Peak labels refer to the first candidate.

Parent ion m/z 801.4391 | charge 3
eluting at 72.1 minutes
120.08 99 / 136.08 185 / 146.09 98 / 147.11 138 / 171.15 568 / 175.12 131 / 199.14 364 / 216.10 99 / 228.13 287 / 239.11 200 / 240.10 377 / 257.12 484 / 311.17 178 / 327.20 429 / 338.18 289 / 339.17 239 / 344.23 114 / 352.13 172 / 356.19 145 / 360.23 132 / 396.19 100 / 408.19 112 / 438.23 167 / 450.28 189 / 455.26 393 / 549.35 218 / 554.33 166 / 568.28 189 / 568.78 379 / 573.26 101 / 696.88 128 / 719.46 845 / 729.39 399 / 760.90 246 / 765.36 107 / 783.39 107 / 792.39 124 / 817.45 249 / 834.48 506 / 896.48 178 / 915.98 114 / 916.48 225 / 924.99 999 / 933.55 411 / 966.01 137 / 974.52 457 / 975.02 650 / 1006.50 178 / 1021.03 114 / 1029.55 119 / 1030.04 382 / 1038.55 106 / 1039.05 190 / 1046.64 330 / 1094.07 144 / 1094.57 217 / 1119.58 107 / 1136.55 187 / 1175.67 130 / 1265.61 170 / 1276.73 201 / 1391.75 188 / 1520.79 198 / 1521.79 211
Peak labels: 147.11: y1, 450.28: y3, 549.35: y4, 719.46: y6, 360.23: y6++, 834.48: y7, 933.55: y8, 1046.64: y9, 1276.73: y11, 1391.75: y12, 1520.79: y13, 760.90: y13++, 817.45: y14++, 896.48: y16++, 924.99: y17++, 974.52: y18++, 1038.55: y19++, 199.14: b2, 327.20: b3, 455.26: b4, 554.33: b5, 915.98: y17-H2O++, 966.01: y18-NH3++, 1029.55: y19-H2O++, 1030.04: y19-NH3++, 1094.07: y20-NH3++, 438.23: b4-NH3, 171.15: a2, 216.10: internal GGT, 228.13: internal VQ, 257.12: internal QQ, 356.19: internal VQQ, 120.08: F immonium, 916.48: y17-H2O++ 13C, 975.02: y18++ 13C, 1039.05: y19++ 13C, 1094.57: y20-NH3++ 13C, 1521.79: y13 13C
Matches: {"VVQQVGGTIEDTELVN[+0.9840]GLVFRK": "99%"}
Modifications: deamidation on N16
Molecular formula: C106H176N28O35
Calculated monoisotopic mass: 2401.2853 Da
Backbone bonds with an ion: 16 of 21
Precursor neutral mass: 2401.295 Da
Residues the ladder does not order: G7-T8, T12-E13, G17-L18, F20-R21

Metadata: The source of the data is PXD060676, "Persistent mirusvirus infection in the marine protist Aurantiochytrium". Cell pellets lysed in NP-40/deoxycholate buffer, benzonase-treated, SDS/DTT denatured, alkylated, bead-based (SP3-like) cleanup, trypsin/Lys-C digestion, SPE desalting; nanoLC C18 on Orbitrap Fusion Lumos, DDA or DIA with three gas-phase m/z range injections. Conditions of this sample: organism: Aurantiochytrium limacinum; strain: ATCC MYA-1381. For digestion, trypsin was used. Note that the data were acquired on Orbitrap Fusion Lumos with HCD fragmentation.